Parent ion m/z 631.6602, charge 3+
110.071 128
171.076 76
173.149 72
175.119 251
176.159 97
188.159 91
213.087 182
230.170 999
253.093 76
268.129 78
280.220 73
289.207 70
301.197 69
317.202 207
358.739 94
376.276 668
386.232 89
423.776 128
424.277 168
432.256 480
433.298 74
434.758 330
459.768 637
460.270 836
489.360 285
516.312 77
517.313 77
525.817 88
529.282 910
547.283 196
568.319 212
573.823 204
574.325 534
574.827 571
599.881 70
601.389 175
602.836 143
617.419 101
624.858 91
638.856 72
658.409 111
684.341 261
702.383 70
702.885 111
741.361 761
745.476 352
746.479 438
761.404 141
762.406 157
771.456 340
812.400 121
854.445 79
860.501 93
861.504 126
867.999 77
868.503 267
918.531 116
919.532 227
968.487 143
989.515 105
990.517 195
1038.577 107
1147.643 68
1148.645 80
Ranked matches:
#1 [+229.1629]-SPDPDLNLQHDGTVR [0.99]
Modifications: a TMT 6/10/11-plex tag on the N-terminus
Molecular formula: C77[13C]4H130N23[15N]O28
Theoretical neutral mass: 1891.9591 Da
Matched intensity: 32%
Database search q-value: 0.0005
Organism: Sus scrofa
Observed mass: 1891.959 Da
Residues the ladder does not order: P2-D3, P4-D5, G12-V14
Identified fragments:
175.119  y1
432.256  y4
547.283  y5
684.341  y6
812.400  y7
317.202  b1
529.282  b3
741.361  b5
854.445  b6
968.487  b7
289.207  a1
110.071  imm. H
230.170  whole tag

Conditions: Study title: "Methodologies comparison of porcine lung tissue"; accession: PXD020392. The sample material stems from Sus scrofa domesticus. Digestion was done with trypsin. Instrument: Orbitrap Fusion Lumos, HCD.